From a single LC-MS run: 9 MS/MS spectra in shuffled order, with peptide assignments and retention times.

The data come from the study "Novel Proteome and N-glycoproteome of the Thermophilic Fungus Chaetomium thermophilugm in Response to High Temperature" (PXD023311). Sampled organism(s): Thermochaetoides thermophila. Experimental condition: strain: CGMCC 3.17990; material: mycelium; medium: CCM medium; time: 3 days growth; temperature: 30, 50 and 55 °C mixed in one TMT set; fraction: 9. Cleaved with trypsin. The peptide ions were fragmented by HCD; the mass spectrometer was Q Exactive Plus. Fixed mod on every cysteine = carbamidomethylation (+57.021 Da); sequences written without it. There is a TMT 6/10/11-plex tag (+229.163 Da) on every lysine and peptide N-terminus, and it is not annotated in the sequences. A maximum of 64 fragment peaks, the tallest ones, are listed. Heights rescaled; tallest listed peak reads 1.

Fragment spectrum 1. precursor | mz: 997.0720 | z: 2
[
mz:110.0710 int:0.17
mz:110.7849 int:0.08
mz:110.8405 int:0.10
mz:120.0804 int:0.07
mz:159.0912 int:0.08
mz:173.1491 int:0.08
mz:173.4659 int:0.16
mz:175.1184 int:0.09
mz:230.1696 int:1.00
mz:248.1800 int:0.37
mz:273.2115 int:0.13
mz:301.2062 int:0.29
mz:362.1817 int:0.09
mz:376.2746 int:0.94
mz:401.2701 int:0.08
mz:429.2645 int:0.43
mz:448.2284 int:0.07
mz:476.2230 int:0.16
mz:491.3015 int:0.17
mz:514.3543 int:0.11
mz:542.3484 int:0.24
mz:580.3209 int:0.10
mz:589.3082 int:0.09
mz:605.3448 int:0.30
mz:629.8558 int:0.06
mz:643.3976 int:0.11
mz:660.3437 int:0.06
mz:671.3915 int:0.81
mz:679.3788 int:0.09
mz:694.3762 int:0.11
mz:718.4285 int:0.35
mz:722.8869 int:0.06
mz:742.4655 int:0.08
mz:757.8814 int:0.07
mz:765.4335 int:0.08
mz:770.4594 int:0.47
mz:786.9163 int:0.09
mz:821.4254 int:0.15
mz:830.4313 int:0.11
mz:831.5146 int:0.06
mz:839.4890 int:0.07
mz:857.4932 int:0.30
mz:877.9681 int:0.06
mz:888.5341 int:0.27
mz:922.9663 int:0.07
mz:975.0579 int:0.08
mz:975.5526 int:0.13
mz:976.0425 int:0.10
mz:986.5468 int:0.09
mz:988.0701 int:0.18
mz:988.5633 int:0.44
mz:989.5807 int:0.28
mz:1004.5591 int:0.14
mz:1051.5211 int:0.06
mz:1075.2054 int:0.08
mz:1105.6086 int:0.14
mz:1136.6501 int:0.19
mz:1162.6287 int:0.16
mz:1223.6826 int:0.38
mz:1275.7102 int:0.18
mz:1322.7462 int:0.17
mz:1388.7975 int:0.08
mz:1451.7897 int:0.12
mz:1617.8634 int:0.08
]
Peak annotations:
| m/z | ion |
|---|---|
| 120.08 | immonium F |
| 230.17 | tag ion |
| 273.21 | a1+ |
| 301.21 | b1+ |
| 376.27 | y1+ |
| 401.27 | a2+ |
| 429.26 | b2+ |
| 491.30 | y2+ |
| 514.35 | a3+ |
| 542.35 | b3+ |
| 605.34 | y3+ |
| 643.40 | a4+ |
| 671.39 | b4+ |
| 718.43 | y4+ |
| 742.47 | a5+ |
| 770.46 | b5+ |
| 831.51 | y5+ |
| 857.49 | b6+ |
| 888.53 | y6+ |
| 986.55 | b7-H2O+ |
| 988.07 | prec-H2O++ |
| 988.56 | prec-NH3++ |
| 989.58 | y7+ |
| 1004.56 | b7+ |
| 1105.61 | b8+ |
| 1136.65 | y8+ |
| 1162.63 | b9+ |
| 1223.68 | y9+ |
| 1275.71 | b10+ |
| 1322.75 | y10+ |
| 1388.80 | b11+ |
| 1451.79 | y11+ |
| 1617.86 | b13+ |
Best match: AQLEVSFTGILNDK
How sure: very strong, 99%
Eluted at 32.3 min

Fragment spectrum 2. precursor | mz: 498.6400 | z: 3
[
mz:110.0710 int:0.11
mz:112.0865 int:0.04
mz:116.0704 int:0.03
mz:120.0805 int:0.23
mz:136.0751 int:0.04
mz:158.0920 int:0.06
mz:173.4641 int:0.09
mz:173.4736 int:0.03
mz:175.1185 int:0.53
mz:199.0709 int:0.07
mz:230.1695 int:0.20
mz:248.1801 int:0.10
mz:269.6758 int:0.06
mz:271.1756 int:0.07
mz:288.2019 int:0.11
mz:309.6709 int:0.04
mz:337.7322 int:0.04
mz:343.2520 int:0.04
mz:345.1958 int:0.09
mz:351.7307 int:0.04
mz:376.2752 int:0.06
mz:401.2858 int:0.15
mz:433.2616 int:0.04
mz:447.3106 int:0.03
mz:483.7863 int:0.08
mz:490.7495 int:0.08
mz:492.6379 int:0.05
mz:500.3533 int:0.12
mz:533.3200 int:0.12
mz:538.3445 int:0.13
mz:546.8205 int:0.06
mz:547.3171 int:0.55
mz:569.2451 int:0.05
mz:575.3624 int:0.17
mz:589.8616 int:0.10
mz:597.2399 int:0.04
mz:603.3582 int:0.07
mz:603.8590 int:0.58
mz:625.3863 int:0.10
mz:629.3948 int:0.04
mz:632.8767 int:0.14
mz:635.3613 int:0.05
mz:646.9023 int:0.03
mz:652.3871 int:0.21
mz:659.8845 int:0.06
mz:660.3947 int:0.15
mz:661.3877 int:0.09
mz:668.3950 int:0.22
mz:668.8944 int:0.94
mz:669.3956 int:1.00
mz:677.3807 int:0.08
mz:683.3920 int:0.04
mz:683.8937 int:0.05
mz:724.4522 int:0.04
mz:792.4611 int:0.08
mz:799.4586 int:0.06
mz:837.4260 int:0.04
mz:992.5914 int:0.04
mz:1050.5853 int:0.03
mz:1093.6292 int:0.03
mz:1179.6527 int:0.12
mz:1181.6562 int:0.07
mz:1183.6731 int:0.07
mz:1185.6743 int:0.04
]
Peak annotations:
| m/z | ion |
|---|---|
| 112.09 | immonium R-NH3 |
| 136.08 | immonium Y |
| 158.09 | y1-NH3+ |
| 175.12 | y1+ |
| 230.17 | tag ion |
| 271.18 | y2-NH3+ |
| 288.20 | y2+ |
| 345.20 | b1+ |
| 351.73 | b2++ |
| 401.29 | y3+ |
| 433.26 | b3++ |
| 492.64 | prec-H2O+++ |
| 500.35 | y4+ |
| 547.32 | b5++ |
| 575.36 | y7++ |
| 603.86 | b6++ |
| 629.39 | y5+ |
| 660.39 | b7++ |
| 792.46 | y6+ |
| 1093.63 | b5+ |
Best match: DKYEVLIR
How sure: very strong, 99%
Eluted at 19.0 min

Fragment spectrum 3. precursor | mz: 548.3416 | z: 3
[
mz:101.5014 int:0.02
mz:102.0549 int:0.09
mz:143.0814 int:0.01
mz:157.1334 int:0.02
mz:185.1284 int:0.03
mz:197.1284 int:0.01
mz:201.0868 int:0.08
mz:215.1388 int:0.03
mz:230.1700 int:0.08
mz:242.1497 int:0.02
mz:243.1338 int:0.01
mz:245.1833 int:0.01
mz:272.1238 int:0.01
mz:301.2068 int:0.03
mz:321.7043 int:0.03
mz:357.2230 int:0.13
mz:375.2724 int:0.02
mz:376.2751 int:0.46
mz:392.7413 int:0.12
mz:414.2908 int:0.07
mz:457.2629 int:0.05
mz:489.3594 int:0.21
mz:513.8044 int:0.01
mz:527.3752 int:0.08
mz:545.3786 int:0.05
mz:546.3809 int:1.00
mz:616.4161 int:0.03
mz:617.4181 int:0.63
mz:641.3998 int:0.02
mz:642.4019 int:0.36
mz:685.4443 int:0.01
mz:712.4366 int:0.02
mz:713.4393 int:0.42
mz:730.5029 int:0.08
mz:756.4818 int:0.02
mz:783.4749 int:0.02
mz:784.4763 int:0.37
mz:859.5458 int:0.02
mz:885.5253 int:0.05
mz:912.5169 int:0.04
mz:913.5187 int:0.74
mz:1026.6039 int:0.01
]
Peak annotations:
| m/z | ion |
|---|---|
| 102.05 | immonium E |
| 143.08 | int. AA |
| 157.13 | int. IA-CO |
| 185.13 | int. IA |
| 201.09 | int. AE |
| 215.14 | int. EI-CO |
| 230.17 | tag ion |
| 242.15 | int. IAG |
| 243.13 | int. EI |
| 245.18 | y2++ |
| 272.12 | int. AAE |
| 301.21 | b1+ |
| 376.28 | y1+ |
| 414.29 | b2+ |
| 489.36 | y2+ |
| 527.38 | b3+ |
| 546.38 | y3+ |
| 617.42 | y4+ |
| 642.40 | b4+ |
| 685.44 | a5+ |
| 713.44 | b5+ |
| 730.50 | y5+ |
| 756.48 | a6+ |
| 784.48 | b6+ |
| 859.55 | y6+ |
| 885.53 | a7+ |
| 913.52 | b7+ |
| 1026.60 | b8+ |
Best match: ALIDAAEIAGLK
How sure: very strong, 99%
Eluted at 32.8 min

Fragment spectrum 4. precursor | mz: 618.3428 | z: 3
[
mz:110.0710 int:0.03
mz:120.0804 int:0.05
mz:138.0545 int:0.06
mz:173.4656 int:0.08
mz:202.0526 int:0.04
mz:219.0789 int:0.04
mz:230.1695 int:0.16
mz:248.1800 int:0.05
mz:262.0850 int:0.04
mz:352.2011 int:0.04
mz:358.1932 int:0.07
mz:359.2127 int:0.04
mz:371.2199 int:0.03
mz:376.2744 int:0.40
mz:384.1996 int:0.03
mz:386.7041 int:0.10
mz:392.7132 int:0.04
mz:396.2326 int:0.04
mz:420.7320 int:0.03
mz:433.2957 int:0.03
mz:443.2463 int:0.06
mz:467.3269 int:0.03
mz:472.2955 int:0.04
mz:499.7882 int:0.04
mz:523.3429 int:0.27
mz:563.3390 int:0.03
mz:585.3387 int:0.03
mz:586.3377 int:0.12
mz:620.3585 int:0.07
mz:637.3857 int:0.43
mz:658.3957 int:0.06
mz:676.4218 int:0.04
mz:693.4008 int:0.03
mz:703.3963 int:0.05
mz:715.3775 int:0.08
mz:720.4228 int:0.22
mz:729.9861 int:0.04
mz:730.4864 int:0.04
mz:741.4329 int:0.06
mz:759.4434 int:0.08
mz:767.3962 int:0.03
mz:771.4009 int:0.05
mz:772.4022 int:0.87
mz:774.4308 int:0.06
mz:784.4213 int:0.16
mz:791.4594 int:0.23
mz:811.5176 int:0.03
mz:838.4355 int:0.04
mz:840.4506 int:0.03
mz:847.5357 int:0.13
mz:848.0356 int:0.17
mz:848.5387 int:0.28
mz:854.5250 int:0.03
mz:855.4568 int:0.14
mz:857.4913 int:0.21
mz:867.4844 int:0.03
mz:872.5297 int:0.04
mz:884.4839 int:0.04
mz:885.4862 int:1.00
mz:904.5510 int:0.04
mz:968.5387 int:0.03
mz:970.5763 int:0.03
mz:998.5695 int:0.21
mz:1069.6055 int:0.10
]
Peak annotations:
| m/z | ion |
|---|---|
| 120.08 | immonium F |
| 219.08 | int. AM(+15.99) |
| 230.17 | tag ion |
| 262.09 | int. M(+15.99)N |
| 359.21 | b1+ |
| 376.27 | y1+ |
| 384.20 | y4-NH3++ |
| 392.71 | y4++ |
| 472.30 | b2+ |
| 523.34 | y2+ |
| 586.34 | b3+ |
| 620.36 | y3-NH3+ |
| 637.39 | y3+ |
| 715.38 | b4+ |
| 720.42 | y4-CH4SO+ |
| 767.40 | y4-NH3+ |
| 772.40 | b5+ |
| 784.42 | y4+ |
| 791.46 | y5-CH4SO+ |
| 838.44 | y5-NH3+ |
| 855.46 | y5+ |
| 857.49 | a6+ |
| 885.49 | b6+ |
| 968.54 | y6+ |
| 970.58 | a7+ |
| 998.57 | b7+ |
| 1069.61 | b8+ |
Best match: ELNEGLLAM(+15.99)NFK
How sure: very strong, 99%
Eluted at 27.6 min

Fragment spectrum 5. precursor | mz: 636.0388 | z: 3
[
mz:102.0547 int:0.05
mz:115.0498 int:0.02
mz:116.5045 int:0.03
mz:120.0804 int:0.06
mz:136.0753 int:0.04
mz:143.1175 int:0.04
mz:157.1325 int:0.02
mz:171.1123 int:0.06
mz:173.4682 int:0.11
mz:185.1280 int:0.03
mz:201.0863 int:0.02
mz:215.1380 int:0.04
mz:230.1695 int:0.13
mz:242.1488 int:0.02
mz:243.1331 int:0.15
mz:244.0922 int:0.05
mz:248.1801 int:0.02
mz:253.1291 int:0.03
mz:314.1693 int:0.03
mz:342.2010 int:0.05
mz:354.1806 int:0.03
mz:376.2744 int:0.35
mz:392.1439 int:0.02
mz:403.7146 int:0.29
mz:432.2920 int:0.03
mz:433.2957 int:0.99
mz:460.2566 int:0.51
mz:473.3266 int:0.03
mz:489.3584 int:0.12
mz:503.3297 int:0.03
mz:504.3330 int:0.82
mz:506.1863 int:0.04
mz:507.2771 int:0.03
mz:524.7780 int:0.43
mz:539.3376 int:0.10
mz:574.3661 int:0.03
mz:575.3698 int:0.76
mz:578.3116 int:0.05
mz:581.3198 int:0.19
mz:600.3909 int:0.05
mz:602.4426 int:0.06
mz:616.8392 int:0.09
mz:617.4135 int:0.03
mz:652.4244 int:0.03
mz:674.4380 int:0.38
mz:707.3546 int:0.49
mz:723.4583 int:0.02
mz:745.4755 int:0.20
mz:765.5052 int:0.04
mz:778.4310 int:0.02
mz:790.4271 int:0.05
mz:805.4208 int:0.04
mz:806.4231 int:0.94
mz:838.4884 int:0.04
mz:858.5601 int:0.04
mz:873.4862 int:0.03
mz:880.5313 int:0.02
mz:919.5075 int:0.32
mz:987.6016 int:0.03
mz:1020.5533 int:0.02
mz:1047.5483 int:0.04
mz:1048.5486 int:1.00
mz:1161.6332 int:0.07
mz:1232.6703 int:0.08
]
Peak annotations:
| m/z | ion |
|---|---|
| 102.05 | immonium E |
| 136.08 | immonium Y |
| 143.12 | int. AV-CO |
| 157.13 | int. IA-CO |
| 171.11 | int. AV |
| 185.13 | int. IA |
| 201.09 | int. AE |
| 215.14 | int. IE-CO |
| 230.17 | tag ion |
| 242.15 | int. AVA |
| 243.13 | int. IE |
| 314.17 | int. EIA |
| 342.20 | int. EVI |
| 376.27 | y1+ |
| 433.30 | y2+ |
| 504.33 | y3+ |
| 507.28 | b2+ |
| 575.37 | y4+ |
| 578.31 | b3+ |
| 674.44 | y5+ |
| 707.35 | b4+ |
| 745.48 | y6+ |
| 778.43 | a5+ |
| 806.42 | b5+ |
| 858.56 | y7+ |
| 919.51 | b6+ |
| 987.60 | y8+ |
| 1020.55 | a7+ |
| 1048.55 | b7+ |
| 1161.63 | b8+ |
| 1232.67 | b9+ |
Best match: NYAEVIEIAVAAGK
How sure: very strong, 99%
Eluted at 34.0 min

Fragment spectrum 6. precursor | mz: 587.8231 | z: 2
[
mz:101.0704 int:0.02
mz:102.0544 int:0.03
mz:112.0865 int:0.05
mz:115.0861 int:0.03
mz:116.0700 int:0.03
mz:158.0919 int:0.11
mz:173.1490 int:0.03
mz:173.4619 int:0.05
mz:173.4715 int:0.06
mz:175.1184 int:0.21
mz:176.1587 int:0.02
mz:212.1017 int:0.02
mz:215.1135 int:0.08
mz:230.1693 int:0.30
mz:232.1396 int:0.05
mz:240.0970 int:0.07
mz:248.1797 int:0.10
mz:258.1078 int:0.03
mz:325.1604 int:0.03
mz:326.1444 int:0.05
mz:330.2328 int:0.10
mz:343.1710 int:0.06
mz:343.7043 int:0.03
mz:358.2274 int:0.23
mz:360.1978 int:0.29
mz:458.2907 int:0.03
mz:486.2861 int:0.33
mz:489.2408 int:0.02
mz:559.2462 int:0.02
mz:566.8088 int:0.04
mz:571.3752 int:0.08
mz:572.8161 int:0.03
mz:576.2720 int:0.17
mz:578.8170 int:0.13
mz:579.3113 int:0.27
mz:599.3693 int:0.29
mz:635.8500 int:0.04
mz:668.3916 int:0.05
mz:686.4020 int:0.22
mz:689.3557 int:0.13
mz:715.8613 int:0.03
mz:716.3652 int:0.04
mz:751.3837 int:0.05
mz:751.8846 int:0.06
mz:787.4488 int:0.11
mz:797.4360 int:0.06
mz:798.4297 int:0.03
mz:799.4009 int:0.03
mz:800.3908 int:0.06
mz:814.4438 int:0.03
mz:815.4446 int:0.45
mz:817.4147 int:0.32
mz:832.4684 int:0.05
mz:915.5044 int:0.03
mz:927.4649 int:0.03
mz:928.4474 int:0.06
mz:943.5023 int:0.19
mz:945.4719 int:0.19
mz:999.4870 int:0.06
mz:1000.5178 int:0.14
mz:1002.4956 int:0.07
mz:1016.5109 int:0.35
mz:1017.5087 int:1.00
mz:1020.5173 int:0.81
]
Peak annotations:
| m/z | ion |
|---|---|
| 101.07 | immonium Q |
| 102.05 | immonium E |
| 112.09 | immonium R-NH3 |
| 158.09 | y1-NH3+ |
| 175.12 | y1+ |
| 215.11 | y2-NH3+ |
| 230.17 | tag ion |
| 232.14 | y2+ |
| 240.10 | int. EQ-H2O |
| 258.11 | int. EQ |
| 330.23 | a1+ |
| 343.17 | y3-NH3+ |
| 358.23 | b1+ |
| 360.20 | y3+ |
| 458.29 | a2+ |
| 486.29 | b2+ |
| 489.24 | y4+ |
| 559.25 | y5-NH3+ |
| 571.38 | a3+ |
| 576.27 | y5+ |
| 578.82 | prec-H2O++ |
| 579.31 | prec-NH3++ |
| 599.37 | b3+ |
| 668.39 | b4-H2O+ |
| 686.40 | b4+ |
| 689.36 | y6+ |
| 787.45 | a5+ |
| 797.44 | b5-H2O+ |
| 799.40 | y7-H2O+ |
| 800.39 | y7-NH3+ |
| 815.44 | b5+ |
| 817.41 | y7+ |
| 915.50 | a6+ |
| 943.50 | b6+ |
| 1000.52 | b7+ |
Best match: QQISEQGR
How sure: very strong, 99%
Eluted at 7.5 min

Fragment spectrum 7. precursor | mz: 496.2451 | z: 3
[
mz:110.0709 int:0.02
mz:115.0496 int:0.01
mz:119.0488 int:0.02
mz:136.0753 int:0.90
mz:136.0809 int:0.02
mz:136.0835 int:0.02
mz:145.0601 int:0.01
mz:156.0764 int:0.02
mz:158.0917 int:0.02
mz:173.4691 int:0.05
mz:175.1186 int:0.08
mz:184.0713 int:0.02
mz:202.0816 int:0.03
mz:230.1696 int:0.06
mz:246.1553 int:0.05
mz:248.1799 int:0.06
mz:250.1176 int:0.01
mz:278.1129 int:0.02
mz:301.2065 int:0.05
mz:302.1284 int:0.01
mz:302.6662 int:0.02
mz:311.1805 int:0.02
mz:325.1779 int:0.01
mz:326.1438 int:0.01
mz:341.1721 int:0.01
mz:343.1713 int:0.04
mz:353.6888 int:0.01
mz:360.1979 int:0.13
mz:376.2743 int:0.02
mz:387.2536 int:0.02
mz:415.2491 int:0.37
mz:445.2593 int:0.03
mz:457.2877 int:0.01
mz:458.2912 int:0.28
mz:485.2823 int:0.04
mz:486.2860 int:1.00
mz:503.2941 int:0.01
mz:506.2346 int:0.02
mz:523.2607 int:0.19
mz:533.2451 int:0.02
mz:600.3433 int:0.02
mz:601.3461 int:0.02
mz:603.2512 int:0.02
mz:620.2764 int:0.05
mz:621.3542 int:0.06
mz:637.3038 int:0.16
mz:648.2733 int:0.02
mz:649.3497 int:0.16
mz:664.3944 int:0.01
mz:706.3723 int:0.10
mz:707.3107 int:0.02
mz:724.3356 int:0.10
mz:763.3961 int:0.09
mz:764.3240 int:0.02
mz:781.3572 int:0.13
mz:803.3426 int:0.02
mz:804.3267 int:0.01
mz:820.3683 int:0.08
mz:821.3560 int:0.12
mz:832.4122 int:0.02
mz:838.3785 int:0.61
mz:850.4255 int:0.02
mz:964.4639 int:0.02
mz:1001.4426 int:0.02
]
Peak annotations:
| m/z | ion |
|---|---|
| 115.05 | int. GG |
| 136.08 | immonium Y |
| 145.06 | int. GS |
| 158.09 | y1-NH3+ |
| 175.12 | y1+ |
| 184.07 | int. SN-H2O |
| 202.08 | int. SN |
| 230.17 | tag ion |
| 246.16 | y2+ |
| 250.12 | int. NY-CO |
| 278.11 | int. NY |
| 301.21 | b1+ |
| 343.17 | y3-NH3+ |
| 360.20 | y3+ |
| 387.25 | a2+ |
| 415.25 | b2+ |
| 458.29 | a3+ |
| 486.29 | b3+ |
| 506.23 | y4-NH3+ |
| 523.26 | y4+ |
| 620.28 | y5-NH3+ |
| 621.35 | a4+ |
| 637.30 | y5+ |
| 649.35 | b4+ |
| 706.37 | b5+ |
| 707.31 | y6-NH3+ |
| 724.34 | y6+ |
| 763.40 | b6+ |
| 764.32 | y7-NH3+ |
| 781.36 | y7+ |
| 820.37 | y8-H2O+ |
| 821.36 | y8-NH3+ |
| 832.41 | b7-H2O+ |
| 838.38 | y8+ |
| 850.43 | b7+ |
| 964.46 | b8+ |
| 1001.44 | y9+ |
Best match: ANAYGGSNYNAR
How sure: very strong, 99%
Eluted at 10.1 min

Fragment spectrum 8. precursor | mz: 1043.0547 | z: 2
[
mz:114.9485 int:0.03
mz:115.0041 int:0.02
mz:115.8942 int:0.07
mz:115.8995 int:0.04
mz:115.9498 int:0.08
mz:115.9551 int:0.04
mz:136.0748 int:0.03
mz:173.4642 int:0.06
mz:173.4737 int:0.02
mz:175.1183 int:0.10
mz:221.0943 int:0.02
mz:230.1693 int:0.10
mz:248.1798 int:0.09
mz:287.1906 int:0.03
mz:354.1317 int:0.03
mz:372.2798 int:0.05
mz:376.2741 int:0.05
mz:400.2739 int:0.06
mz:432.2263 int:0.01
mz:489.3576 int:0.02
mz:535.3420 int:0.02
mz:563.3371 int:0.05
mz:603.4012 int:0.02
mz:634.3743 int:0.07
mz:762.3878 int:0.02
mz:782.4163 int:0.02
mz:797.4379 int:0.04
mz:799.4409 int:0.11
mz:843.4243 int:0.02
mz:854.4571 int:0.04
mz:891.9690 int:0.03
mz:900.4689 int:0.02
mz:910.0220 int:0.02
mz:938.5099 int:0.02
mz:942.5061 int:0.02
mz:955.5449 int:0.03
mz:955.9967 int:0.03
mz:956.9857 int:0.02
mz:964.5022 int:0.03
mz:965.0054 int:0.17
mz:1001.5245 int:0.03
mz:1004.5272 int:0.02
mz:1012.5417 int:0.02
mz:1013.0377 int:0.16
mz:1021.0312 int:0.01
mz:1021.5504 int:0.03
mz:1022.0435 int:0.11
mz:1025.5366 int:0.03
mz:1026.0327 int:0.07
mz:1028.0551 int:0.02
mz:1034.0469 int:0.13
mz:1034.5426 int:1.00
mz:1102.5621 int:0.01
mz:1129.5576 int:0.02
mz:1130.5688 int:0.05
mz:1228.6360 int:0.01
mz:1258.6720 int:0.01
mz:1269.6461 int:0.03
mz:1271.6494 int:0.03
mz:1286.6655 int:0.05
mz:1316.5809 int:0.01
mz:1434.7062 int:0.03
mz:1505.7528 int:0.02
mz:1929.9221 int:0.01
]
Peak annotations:
| m/z | ion |
|---|---|
| 136.07 | immonium Y |
| 175.12 | y1+ |
| 230.17 | tag ion |
| 287.19 | b1+ |
| 372.28 | a2+ |
| 400.27 | b2+ |
| 535.34 | a3+ |
| 563.34 | b3+ |
| 634.37 | b4+ |
| 762.39 | b12-H2O++ |
| 782.42 | y7-NH3+ |
| 797.44 | b5+ |
| 799.44 | y7+ |
| 843.42 | y14++ |
| 854.46 | b6+ |
| 891.97 | b14++ |
| 938.51 | y8-NH3+ |
| 955.54 | y8+ |
| 956.00 | b15++ |
| 1001.52 | b7+ |
| 1034.05 | prec-H2O++ |
| 1034.54 | prec-NH3++ |
| 1130.57 | b8+ |
| 1258.67 | a9+ |
| 1269.65 | b9-NH3+ |
| 1271.65 | y11-NH3+ |
| 1286.67 | b9+ |
| 1434.71 | y12-NH3+ |
| 1505.75 | y13-NH3+ |
Best match: GIYAYGFERPSAIQQR
How sure: very strong, 99%
Eluted at 21.0 min

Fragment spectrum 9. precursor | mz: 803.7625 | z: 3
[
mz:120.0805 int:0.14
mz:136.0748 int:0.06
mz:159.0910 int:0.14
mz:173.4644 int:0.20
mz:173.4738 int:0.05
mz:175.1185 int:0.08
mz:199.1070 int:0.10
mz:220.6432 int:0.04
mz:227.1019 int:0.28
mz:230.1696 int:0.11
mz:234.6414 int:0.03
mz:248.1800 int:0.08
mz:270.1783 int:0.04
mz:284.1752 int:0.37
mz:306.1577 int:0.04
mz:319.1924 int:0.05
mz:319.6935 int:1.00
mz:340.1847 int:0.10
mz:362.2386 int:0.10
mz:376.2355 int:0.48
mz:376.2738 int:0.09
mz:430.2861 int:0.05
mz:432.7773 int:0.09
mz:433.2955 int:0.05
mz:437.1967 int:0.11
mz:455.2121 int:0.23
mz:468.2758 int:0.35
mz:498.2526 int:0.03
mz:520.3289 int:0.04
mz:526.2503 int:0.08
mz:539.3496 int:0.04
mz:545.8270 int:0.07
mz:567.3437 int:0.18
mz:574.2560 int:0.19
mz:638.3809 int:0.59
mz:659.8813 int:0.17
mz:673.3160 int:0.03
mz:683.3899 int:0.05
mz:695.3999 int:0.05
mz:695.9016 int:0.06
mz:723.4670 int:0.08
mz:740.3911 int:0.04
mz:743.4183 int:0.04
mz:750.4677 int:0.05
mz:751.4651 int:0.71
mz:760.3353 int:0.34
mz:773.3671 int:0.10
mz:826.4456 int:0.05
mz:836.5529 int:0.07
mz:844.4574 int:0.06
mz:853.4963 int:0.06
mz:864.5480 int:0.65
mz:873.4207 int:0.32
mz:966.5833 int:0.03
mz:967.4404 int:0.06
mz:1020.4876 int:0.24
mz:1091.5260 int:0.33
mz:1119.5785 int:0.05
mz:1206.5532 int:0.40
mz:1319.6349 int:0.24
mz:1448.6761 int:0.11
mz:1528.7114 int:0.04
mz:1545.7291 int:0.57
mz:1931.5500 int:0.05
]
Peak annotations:
| m/z | ion |
|---|---|
| 120.08 | immonium F |
| 159.09 | immonium W |
| 175.12 | y1+ |
| 199.11 | int. PE-CO |
| 227.10 | int. PE |
| 230.17 | tag ion |
| 234.64 | b2++ |
| 284.18 | b3++ |
| 306.16 | y2+ |
| 319.69 | b4++ |
| 340.18 | int. LPE |
| 376.24 | b5++ |
| 432.78 | b6++ |
| 437.20 | y3+ |
| 455.21 | int. PELD |
| 468.28 | b2+ |
| 526.25 | int. PELDA |
| 539.35 | a3+ |
| 545.83 | b8++ |
| 567.34 | b3+ |
| 574.26 | y4+ |
| 638.38 | b4+ |
| 659.88 | b10++ |
| 673.32 | int. PELDAF |
| 695.40 | b11++ |
| 695.90 | b11++ isotope |
| 723.47 | a5+ |
| 751.47 | b5+ |
| 760.34 | y5+ |
| 773.37 | y12++ |
| 836.55 | a6+ |
| 864.55 | b6+ |
| 873.42 | y6+ |
| 1020.49 | y7+ |
| 1091.53 | y8+ |
| 1206.55 | y9+ |
| 1319.63 | y10+ |
| 1448.68 | y11+ |
| 1528.71 | y12-NH3+ |
| 1545.73 | y12+ |
Best match: THVALLPELDAFLWHMMR
How sure: very strong, 99%
Eluted at 35.8 min